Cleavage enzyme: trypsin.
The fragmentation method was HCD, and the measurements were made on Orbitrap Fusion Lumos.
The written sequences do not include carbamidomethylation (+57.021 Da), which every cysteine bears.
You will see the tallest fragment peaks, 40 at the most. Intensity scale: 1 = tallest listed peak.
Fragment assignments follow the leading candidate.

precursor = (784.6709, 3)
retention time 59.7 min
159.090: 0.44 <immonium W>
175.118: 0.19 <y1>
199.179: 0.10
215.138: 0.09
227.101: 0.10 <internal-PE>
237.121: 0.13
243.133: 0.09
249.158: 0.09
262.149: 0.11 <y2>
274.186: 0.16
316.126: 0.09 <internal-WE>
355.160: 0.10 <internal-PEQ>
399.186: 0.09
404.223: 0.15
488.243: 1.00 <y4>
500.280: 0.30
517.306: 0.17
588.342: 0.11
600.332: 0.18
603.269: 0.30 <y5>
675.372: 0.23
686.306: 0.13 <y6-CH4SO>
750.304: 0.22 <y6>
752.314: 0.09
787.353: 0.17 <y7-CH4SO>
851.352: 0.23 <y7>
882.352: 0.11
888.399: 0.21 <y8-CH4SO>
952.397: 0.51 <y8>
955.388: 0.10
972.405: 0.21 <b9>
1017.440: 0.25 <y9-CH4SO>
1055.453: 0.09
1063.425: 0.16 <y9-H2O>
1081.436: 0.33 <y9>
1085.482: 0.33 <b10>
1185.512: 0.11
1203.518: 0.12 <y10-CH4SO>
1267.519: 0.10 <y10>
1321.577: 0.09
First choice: GLGEM(+15.99)NPEQLWETTM(+15.99)DPESR (99%)
Chemical formula: C97H150N26O38S2
Calculated monoisotopic mass: 2351.0046 Da
Precursor error: -5.8 ppm
Cleavages seen: 10 of 19